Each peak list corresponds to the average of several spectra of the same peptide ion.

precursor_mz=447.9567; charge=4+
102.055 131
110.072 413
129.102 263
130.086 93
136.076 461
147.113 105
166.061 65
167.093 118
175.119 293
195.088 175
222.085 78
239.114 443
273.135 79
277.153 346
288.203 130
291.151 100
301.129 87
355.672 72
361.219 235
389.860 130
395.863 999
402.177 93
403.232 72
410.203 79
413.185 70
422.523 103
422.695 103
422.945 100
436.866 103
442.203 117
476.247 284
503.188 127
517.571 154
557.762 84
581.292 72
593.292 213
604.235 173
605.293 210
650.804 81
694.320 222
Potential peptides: {"THYSDTRWHEDSVR": 0.99}
Mods: none; Matched intensity: 68%
Identified fragments: 175.119 is y(1), 361.219 is y(3), 476.247 is y(4), 605.293 is y(5), 593.292 is y(9)^2+, 395.863 is y(9)^3+, 650.804 is y(10)^2+, 694.320 is y(11)^2+, 517.571 is y(12)^3+, 422.695 is y(13)^4+, 239.114 is b(2), 402.177 is b(3), 604.235 is b(5), 273.135 is HY-CO internal, 301.129 is HY internal, 503.188 is HYSD internal, 581.292 is TRWH internal, 102.055 is Imm-E, 110.072 is Imm-H, 136.076 is Imm-Y, 422.945 is y(13)^4+ isotope

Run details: Derived from Escherichia coli. The experiment used HCD for fragmentation.